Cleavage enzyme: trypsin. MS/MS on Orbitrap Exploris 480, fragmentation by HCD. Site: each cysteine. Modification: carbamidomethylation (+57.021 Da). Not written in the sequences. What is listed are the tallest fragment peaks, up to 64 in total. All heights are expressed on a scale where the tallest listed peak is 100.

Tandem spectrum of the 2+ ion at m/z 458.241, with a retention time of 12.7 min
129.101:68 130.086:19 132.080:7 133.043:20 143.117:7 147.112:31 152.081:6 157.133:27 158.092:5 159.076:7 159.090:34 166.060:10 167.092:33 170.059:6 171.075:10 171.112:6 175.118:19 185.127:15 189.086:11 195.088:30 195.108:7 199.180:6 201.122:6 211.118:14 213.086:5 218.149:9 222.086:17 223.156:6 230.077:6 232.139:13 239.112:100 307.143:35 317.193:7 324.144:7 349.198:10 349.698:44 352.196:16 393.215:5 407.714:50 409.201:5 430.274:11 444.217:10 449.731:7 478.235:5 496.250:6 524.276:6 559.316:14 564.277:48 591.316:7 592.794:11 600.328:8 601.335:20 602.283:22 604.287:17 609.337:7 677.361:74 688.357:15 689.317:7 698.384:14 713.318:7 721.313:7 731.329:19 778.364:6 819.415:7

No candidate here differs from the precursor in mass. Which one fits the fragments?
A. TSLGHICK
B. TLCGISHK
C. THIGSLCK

(C)
How many b and y ions does each candidate match? 6 for A, 2 for B and 9 for C.

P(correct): 0.99
Labelled peaks: 147.11 (y1); 307.14 (y2); 564.28 (y5); 677.36 (y6); 407.71 (y7++); 239.11 (b2); 352.20 (b3); 496.25 (b5); 609.34 (b6); 129.10 (y1-H2O); 130.09 (y1-NH3); 478.24 (b5-H2O); 591.32 (b6-H2O); 211.12 (a2); 133.04 (immonium C(cam))